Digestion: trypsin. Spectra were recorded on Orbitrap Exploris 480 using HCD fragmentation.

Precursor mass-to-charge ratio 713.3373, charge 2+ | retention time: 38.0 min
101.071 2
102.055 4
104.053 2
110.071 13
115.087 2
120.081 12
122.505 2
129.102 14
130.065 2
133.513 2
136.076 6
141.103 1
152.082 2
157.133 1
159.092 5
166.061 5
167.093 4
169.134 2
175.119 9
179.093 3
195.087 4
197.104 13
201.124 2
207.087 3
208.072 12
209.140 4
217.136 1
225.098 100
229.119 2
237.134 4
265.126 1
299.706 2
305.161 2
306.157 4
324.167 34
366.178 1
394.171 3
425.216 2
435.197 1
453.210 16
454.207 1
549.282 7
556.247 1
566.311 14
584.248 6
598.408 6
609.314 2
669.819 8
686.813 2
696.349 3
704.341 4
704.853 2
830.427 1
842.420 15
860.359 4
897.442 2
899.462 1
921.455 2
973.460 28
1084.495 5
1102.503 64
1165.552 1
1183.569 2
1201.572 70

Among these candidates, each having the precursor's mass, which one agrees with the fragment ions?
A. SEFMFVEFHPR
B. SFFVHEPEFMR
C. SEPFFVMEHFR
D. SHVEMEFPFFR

D
Matched ions (b and y): 2 for A, 4 for B, 2 for C and 12 for D.

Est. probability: 99%
Peak labels: 175.119 y1 +R; 566.311 y4 +PFF; 842.420 y6 +EF; 973.460 y7 +M; 1102.503 y8 +E; 1201.572 y9 +V; 669.819 y10²⁺ +H; 225.098 b2 +SH; 324.167 b3 +V; 453.210 b4 +E; 584.248 b5 +M; 860.359 b7 +EF; 305.161 y2-NH3; 549.282 y4-NH3; 696.349 y5-NH3; 1084.495 y8-H2O; 1183.569 y9-H2O; 207.087 b2-H2O; 306.157 b3-H2O; 435.197 b4-H2O; 197.104 a2; 425.216 a4; 201.124 int. VE-CO; 209.140 int. HV-CO; 229.119 int. VE; 237.134 int. HV; 366.178 int. HVE; 102.055 immonium E; 104.053 immonium M; 110.071 immonium H; 120.081 immonium F